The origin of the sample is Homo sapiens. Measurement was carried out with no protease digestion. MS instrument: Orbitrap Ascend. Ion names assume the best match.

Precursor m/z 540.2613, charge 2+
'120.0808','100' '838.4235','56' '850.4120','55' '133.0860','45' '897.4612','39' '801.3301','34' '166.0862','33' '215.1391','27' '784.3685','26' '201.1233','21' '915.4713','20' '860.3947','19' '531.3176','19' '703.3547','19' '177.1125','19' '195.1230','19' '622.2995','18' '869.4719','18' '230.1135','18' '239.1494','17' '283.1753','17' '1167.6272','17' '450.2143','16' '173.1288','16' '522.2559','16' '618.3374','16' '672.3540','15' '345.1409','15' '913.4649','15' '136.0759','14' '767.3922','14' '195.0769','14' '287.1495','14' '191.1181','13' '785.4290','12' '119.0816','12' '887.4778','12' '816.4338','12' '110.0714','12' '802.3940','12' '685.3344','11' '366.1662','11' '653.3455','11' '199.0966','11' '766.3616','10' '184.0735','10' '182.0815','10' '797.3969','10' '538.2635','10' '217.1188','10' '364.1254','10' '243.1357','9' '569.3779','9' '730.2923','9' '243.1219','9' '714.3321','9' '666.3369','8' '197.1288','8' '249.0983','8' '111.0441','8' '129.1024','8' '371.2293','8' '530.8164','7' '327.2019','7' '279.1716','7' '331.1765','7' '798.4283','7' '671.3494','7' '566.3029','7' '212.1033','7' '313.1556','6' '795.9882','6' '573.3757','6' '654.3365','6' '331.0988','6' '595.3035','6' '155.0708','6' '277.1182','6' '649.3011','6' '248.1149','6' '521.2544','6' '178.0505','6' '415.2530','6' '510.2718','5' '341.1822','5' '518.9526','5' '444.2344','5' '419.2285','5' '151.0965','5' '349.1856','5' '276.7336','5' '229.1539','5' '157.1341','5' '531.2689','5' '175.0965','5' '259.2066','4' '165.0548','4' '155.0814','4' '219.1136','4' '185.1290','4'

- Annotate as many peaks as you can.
  y1 +F at 166.0862, y2 +F at 313.1556, y3 +H at 450.2143, y4 +A at 521.2544, y5 +T at 622.2995, y7 +DI at 850.4120, b2 +TQ at 230.1135, b3 +D at 345.1409, b2-H2O at 212.1033, H immonium at 110.0714, F immonium at 120.0808

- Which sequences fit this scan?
  TQDITAHFF (confidence 99%)

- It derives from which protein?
  Fanconi anemia group A protein (FANCA, O15360), residues 1127 to 1135.

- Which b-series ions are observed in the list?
  b2 and b3.

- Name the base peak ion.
  The ion at m/z 120.0808 is F immonium, corresponding to the immonium ion of phenylalanine.

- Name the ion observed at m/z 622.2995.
  m/z: 622.2995 | Ion: y5 | Description: the last 5 residues (TAHFF), charge 1+